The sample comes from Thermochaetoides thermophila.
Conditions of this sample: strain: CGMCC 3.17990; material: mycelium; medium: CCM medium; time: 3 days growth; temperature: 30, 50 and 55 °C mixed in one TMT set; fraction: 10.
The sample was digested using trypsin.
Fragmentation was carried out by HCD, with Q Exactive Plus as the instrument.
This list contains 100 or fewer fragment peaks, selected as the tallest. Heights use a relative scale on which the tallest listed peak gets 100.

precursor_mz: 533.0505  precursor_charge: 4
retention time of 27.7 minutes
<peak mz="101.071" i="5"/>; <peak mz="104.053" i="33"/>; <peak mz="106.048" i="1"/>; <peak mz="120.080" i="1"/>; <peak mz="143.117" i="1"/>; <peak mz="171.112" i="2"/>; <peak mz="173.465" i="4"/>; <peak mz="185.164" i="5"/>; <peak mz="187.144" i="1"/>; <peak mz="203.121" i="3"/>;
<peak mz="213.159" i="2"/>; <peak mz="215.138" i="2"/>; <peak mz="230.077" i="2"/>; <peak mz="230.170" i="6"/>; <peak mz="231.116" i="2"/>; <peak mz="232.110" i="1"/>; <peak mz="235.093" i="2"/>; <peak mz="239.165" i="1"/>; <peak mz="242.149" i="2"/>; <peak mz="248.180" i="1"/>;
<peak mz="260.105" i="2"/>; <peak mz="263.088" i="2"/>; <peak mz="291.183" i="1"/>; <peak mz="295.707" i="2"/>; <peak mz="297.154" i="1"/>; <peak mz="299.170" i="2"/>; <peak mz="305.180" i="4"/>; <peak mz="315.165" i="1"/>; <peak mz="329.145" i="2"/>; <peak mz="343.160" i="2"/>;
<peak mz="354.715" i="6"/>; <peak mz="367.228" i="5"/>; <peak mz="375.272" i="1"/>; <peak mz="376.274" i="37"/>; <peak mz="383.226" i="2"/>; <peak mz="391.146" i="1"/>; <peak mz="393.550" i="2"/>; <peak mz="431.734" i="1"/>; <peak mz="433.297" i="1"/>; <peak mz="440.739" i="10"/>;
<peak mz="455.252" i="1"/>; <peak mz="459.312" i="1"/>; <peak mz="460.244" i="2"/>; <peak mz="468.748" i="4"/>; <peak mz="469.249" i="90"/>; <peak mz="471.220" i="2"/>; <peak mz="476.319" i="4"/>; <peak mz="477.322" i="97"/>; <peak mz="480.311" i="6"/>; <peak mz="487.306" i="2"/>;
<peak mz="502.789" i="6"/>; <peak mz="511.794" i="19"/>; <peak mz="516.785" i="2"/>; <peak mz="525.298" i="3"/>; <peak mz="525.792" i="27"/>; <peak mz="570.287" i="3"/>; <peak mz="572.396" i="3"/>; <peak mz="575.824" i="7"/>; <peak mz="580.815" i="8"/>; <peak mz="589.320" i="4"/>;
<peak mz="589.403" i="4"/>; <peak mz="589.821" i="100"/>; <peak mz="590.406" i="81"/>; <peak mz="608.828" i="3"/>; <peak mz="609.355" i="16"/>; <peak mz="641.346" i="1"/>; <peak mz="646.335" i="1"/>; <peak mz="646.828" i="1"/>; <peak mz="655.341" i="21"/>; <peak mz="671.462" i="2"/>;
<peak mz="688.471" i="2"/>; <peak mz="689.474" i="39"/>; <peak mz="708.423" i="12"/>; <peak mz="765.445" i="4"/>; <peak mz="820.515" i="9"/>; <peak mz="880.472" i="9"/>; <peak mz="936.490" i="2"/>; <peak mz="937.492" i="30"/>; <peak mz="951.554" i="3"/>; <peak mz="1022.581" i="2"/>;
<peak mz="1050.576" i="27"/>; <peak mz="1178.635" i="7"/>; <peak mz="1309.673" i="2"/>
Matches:
  (tmt)-HIEVGDGLQMMVITK(tmt) | firm, 99%
PTMs: a TMT 6/10/11-plex tag on the N-terminus and a TMT 6/10/11-plex tag on K15
Elemental formula: C88[13C]8H163N21[15N]2O26S2
Theoretical neutral mass: 2128.1790 Da
Bonds covered: 14 of 14
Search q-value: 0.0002
Source protein: Putative proteasome protein (CTHT_0010260, G0S0J7)
Neutral mass: 2128.173 Da
Residues the ladder does not order: none
Peak labels: imm. Q 101.071; imm. M 104.053; internal-GL-CO 143.117; internal-GL 171.112; internal-VI-CO 185.164; internal-IT-CO 187.144; internal-MV-CO 203.121; internal-VI 213.159; internal-IT 215.138; internal-GDG 230.077; whole tag 230.170; internal-MV 231.116; internal-QM-CO 232.110; internal-MM-CO 235.093; y2++ 239.165; internal-LQ 242.149; internal-QM 260.105; internal-MM 263.088; y3++ 295.707; internal-GLQ 299.170; b3++ 305.180; internal-VGDG 329.145; internal-GDGL 343.160; b4++ 354.715; b1 367.228; y1 376.274; b5++ 383.226; internal-QMM 391.146; b6-H2O++ 431.734; b6++ 440.739; y2-H2O 459.312; b7-H2O++ 460.244; b7++ 469.249; y2 477.322; b2 480.311; b8-H2O++ 516.785; b8++ 525.792; y3-H2O 572.396; b9-H2O++ 580.815; b9++ 589.821; y3 590.406; b3 609.355; b10-H2O++ 646.335; b10-NH3++ 646.828; b10++ 655.341; y4-H2O 671.462; y4 689.474; b4 708.423; b5 765.445; y5 820.515; b6 880.472; b7 937.492; y6 951.554; a8 1022.581; b8 1050.576; b9 1178.635; b10 1309.673